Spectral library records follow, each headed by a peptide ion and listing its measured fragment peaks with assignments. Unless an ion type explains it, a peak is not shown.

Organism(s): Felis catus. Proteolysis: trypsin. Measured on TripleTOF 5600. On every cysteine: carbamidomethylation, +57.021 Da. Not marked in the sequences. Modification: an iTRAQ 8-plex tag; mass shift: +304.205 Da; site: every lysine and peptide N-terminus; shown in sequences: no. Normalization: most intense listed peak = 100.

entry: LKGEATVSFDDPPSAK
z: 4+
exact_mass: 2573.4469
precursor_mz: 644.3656
mz, I, assignment
305.201, 37.1, y3²⁺
378.127, 13.7, FDD internal
390.293, 13.2, a1
402.246, 85.0, y5²⁺
418.295, 63.7, b1
425.798, 18.9, b2²⁺
451.317, 100.0, y1
522.356, 74.5, y2
609.392, 67.0, y3
706.438, 49.7, y4
762.443, 12.9, b9-H2O²⁺
785.484, 12.1, y5-H2O
803.482, 35.9, y5
850.588, 14.6, b2
886.478, 39.3, b11²⁺
907.606, 13.7, b3
1036.665, 41.2, b4
1107.684, 60.6, b5
1180.744, 35.7, a6
1190.729, 71.8, b6-H2O
1208.735, 70.9, b6
1279.812, 18.9, a7
1307.804, 43.4, b7
1376.806, 25.3, b8-H2O
1394.822, 24.6, b8
1467.755, 15.8, y11
1656.934, 26.4, b10
END
Chance of being right: 0.99

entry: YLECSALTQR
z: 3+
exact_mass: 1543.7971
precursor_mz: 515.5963
mz, I, assignment
102.054, 10.8, imm. E
133.044, 18.1, imm. C(cam)
136.075, 17.1, imm. Y
158.091, 11.7, y1-NH3
175.119, 30.9, y1
286.150, 15.3, y2-NH3
387.199, 8.3, y3-NH3
404.227, 22.5, y3
440.284, 9.0, a1
468.273, 100.0, b1
517.319, 29.8, y4
581.362, 16.3, b2
588.347, 10.0, y5
657.363, 10.6, y6-H2O
675.388, 29.7, y6
710.394, 17.4, b3
835.411, 19.0, y7
END
Chance of being right: 0.99

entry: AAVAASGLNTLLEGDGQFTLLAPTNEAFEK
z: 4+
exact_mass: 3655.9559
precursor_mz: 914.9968
mz, I, assignment
301.112, 9.3, DGQ internal
305.210, 12.0, tag ion
442.193, 12.0, PTNE internal
447.285, 42.4, b2
451.319, 36.5, y1
513.231, 11.4, PTNEA internal
518.357, 10.4, a3
546.351, 100.0, b3
562.341, 11.2, y2-H2O
580.368, 16.5, y2
617.391, 78.0, b4
688.422, 55.7, b5
727.421, 33.1, y3
757.453, 9.3, b6-H2O
775.447, 20.5, b6
798.460, 24.6, y4
814.474, 18.3, b7-H2O
832.488, 87.4, b7
927.513, 13.3, y5
945.557, 10.7, b8
1041.570, 12.0, y6
1059.617, 21.3, b9
1142.603, 13.7, y7
1142.644, 47.8, b10-H2O
1160.660, 47.6, b10
1222.627, 11.3, y8-NH3
1239.645, 7.2, y8
1310.681, 16.0, y9
END
Chance of being right: 0.99

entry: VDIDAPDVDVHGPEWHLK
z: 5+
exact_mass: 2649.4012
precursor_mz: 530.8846
mz, I, assignment
110.071, 50.2, imm. H
159.093, 10.2, imm. W
305.209, 17.3, tag ion
312.155, 9.4, PDV internal
344.144, 5.9, DID internal
376.288, 7.9, a1
404.276, 44.0, b1
421.177, 8.2, HGPE internal
451.311, 49.4, y1
519.305, 100.0, b2
526.246, 4.6, PDVDV internal
564.397, 32.0, y2
604.392, 2.7, a3
632.384, 7.0, b3
635.328, 3.0, y14³⁺
663.320, 4.8, PEWHL internal
701.455, 5.3, y3
747.414, 15.5, b4
887.537, 2.7, y4
1170.648, 6.2, y7
1307.714, 6.1, y8
END
Chance of being right: 0.99